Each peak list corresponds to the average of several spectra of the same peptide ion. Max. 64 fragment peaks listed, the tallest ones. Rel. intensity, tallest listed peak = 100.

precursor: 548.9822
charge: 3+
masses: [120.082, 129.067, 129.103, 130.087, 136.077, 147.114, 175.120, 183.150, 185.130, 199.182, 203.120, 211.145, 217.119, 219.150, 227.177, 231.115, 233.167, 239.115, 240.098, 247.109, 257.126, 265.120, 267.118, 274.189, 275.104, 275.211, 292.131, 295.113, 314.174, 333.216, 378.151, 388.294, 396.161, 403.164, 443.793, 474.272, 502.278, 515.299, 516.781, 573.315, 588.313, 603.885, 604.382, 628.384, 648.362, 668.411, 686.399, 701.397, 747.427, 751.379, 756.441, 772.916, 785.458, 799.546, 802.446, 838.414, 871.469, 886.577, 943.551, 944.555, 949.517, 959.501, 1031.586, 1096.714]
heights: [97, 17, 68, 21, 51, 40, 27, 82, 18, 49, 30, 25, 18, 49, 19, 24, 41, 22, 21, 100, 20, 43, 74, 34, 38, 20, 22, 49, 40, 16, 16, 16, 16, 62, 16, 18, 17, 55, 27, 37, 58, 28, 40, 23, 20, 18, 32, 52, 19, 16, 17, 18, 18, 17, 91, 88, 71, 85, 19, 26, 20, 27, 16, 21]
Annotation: 129.103 = y1-H2O | 130.087 = y1-NH3 | 136.077 = immonium Y | 147.114 = y1 | 265.120 = a2 | 275.104 = b2-H2O | 275.211 = y2 | 388.294 = y3 | 403.164 = b3-H2O | 443.793 = y8(2+) | 603.885 = y11-H2O(2+) | 604.382 = y11-NH3(2+) | 668.411 = y12-NH3(2+) | 799.546 = y7 | 886.577 = y8 | 1096.714 = y10
ID: EYQQPISGQLLLKK
How sure: 90%
Runners-up: none in contention
Mods: none | Formula: C75H125N19O22 | Bonds covered: 6 of 13 | Protein match: D-serine dehydratase (dsdA, P00926) | Taxon: Escherichia coli | Residues the ladder does not order: E1-Q4, P5-I6, G8-L11

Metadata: Sample source (organism): Escherichia coli. The peptide ions were fragmented by HCD.